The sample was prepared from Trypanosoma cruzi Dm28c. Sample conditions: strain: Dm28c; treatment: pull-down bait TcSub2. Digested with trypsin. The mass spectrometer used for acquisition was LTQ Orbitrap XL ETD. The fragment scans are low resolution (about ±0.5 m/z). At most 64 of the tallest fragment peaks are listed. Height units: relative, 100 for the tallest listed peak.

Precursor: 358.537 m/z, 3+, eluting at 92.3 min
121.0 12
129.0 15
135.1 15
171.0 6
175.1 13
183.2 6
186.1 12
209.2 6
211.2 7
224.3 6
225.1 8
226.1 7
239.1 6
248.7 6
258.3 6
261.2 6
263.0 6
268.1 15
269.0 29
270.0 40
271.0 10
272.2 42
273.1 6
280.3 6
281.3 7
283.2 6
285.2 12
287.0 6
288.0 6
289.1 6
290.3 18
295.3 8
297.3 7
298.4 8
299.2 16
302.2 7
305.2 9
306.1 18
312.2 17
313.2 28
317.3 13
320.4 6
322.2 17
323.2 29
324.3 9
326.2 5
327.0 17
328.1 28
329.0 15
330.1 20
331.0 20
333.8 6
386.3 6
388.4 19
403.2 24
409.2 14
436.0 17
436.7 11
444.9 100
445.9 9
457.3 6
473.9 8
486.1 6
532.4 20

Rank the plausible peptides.
GKLDKELDR
Posterior probability: 99%

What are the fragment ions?
- y1, 175.1
- b2, 186.1
- b5^2 or y2-H2O, 272.2
- b3, 299.2
- y6^2, 388.4
- y3, 403.2
- y7^2, 444.9